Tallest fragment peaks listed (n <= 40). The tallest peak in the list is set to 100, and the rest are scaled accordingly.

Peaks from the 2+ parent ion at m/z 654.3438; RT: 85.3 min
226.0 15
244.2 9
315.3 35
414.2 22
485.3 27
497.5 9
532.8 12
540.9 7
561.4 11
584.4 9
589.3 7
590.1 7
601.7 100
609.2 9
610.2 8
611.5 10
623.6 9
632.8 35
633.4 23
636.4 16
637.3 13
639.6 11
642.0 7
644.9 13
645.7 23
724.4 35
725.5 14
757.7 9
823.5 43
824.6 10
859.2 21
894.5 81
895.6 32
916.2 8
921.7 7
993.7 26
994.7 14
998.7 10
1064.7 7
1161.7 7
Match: [Carbamyl]-SLAVAVYNHYK [0.85]
Formula: C60H90N16O17; Theoretical neutral mass: 1306.6670 Da; Intensity explained: 59%; Bond coverage: 9 of 10; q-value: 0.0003; From protein: ATP-dependent Clp protease ATP-binding subunit ClpX (clpX, P50866)
Peak assignments:
  226.0 b2-H2O+
  244.2 b2+
  315.3 b3+
  414.2 b4+
  485.3 b5+
  497.5 y8++
  532.8 y9++
  561.4 y4+
  584.4 b6+
  589.3 y10++
  645.7 prec-H2O++
  724.4 y5+
  725.5 y5+ 13C
  823.5 y6+
  824.6 y6+ 13C
  894.5 y7+
  895.6 y7+ 13C
  993.7 y8+
  994.7 y8+ 13C
  998.7 b9+
  1064.7 y9+
  1161.7 b10+

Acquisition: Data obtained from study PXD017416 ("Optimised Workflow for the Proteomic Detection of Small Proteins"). Organism: Bacillus subtilis subsp. subtilis str. 168. Sample conditions: strain: 168 trp+; material: cells; extract: Lys-C digest; method: LTQ Orbitrap Elite, CID. MS2 fragmentation method: CID. MS2 resolution: low (0.5 m/z tolerance).